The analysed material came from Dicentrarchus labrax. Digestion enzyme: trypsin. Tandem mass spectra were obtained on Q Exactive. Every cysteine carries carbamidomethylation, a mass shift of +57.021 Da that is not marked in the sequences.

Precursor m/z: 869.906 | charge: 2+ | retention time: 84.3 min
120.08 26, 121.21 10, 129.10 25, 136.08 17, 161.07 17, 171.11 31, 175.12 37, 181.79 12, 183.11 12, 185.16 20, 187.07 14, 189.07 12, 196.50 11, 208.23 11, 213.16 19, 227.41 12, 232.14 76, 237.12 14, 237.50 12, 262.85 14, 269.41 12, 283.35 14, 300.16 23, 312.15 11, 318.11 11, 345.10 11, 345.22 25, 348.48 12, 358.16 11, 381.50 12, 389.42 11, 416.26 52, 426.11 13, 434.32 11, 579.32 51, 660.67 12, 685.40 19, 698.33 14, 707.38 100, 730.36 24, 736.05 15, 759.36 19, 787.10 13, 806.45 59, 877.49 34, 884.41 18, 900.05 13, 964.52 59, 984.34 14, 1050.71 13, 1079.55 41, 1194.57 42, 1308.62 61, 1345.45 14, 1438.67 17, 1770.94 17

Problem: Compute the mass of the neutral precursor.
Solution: The m/z less the proton mass (1.00728), all multiplied by 2, is 1737.797 Da.

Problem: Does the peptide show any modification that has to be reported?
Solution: No modification to report.

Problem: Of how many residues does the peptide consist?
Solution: Peptide length = 16 residues.

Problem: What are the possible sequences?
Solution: IGMENDDSAVQYAIGR
Assignment confidence: 98%

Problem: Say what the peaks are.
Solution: 136.08: imm(Y) | 161.07: internal GM-CO | 171.11: b(2) | 175.12: y(1) | 189.07: internal GM | 232.14: y(2) | 318.11: internal GME | 345.10: internal NDD | 345.22: y(3) | 416.26: y(4) | 579.32: y(5) | 707.38: y(6) | 806.45: y(7) | 877.49: y(8) | 964.52: y(9) | 1079.55: y(10) | 1194.57: y(11) | 1308.62: y(12)